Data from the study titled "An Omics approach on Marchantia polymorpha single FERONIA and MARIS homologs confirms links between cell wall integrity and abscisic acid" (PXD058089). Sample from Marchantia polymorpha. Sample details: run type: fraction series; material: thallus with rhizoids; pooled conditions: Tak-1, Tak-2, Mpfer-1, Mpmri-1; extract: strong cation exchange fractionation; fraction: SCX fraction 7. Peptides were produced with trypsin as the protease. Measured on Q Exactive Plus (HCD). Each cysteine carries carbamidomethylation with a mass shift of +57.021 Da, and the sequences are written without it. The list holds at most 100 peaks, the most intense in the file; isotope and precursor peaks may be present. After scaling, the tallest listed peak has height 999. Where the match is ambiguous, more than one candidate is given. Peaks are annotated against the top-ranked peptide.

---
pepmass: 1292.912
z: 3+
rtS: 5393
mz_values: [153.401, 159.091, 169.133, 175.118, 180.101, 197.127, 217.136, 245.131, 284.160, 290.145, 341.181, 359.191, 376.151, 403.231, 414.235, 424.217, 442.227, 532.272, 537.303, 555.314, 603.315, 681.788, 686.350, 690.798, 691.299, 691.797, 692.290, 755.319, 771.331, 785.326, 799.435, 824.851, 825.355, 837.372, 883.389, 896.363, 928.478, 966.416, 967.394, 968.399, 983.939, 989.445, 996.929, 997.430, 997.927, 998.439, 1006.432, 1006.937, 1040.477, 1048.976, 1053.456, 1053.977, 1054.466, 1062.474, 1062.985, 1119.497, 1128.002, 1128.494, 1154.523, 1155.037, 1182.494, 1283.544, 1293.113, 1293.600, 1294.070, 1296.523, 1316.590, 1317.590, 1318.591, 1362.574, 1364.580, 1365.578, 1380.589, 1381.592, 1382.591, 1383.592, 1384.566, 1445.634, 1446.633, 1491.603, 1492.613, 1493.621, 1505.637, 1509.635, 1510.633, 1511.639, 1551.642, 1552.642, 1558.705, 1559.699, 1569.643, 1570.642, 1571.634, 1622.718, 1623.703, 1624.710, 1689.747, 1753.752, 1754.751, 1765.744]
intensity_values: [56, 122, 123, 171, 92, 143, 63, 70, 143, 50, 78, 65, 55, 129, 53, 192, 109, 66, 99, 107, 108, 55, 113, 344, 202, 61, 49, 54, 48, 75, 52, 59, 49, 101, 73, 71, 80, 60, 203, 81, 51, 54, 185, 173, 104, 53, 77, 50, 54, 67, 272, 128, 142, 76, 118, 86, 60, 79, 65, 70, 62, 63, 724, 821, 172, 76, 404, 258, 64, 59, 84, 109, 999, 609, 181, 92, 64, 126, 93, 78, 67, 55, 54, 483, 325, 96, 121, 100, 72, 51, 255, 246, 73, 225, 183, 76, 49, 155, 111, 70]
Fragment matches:
- 159.091: W immonium
- 175.118: y1
- 197.127: b2-CH4SO
- 217.136: LM-CO internal
- 245.131: LM internal
- 284.160: PVS internal
- 290.145: y2
- 341.181: PVSG internal
- 359.191: SGTL internal
- 376.151: b3
- 403.231: y3
- 442.227: PVSGT internal
- 532.272: y4
- 555.314: PVSGTL internal
- 603.315: y5
- 681.788: y12-H2O^2
- 690.798: y12^2
- 691.299: y12^2 iso1
- 691.797: y12^2 iso2
- 692.290: b12^2
- 755.319: y13^2
- 785.326: b13^2
- 824.851: b14-H2O^2
- 825.355: b14-H2O^2 iso1
- 837.372: y7
- 883.389: b15^2
- 896.363: b7
- 966.416: y8
- 967.394: b8
- 968.399: b8 iso1
- 989.445: y9-CH4SO
- 996.929: b18-H2O^2
- 997.430: b18-H2O^2 iso1
- 997.927: b18-H2O^2 iso2
- 1053.456: y9
- 1054.466: y9 iso1
- 1062.474: b19^2
- 1128.002: b20^2
- 1128.494: b20^2 iso1
- 1154.523: y21^2
- 1182.494: y10
- 1283.544: y11
- 1296.523: b11
- 1316.590: y12-CH4SO
- 1317.590: y12-CH4SO iso1
- 1318.591: y12-CH4SO iso2
- 1362.574: y12-H2O
- 1365.578: b12-H2O
- 1380.589: y12
- 1381.592: y12 iso1
- 1382.591: y12 iso2
- 1383.592: y12 iso3
- 1445.634: y13-CH4SO
- 1446.633: y13-CH4SO iso1
- 1491.603: y13-H2O
- 1492.613: y13-H2O iso1
- 1493.621: y13-H2O iso2
- 1505.637: b13-CH4SO
- 1509.635: y13
- 1510.633: y13 iso1
- 1511.639: y13 iso2
- 1551.642: b13-H2O
- 1552.642: b13-H2O iso1
- 1569.643: b13
- 1570.642: b13 iso1
- 1571.634: b13 iso2
- 1622.718: y14
- 1689.747: y15-CH4SO
- 1753.752: y15
- 1754.751: y15 iso1
- 1765.744: b15
ID: LM[+15.9949]DYGYHAPTMSWPVSGTLMIEPTESESM[+15.9949]AELDR [99%]
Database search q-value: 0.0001 | From protein: Glycine cleavage system P protein (AXG93_1062s1130, A0A176W5Y8) | Protein positions: 914-947 | Organism: Marchantia polymorpha | Precursor neutral mass: 3875.714 Da | Order not fixed by the main ion series: L1-D3, Y4-H7, P9-M11, P14-V15, S16-L19, S28-M29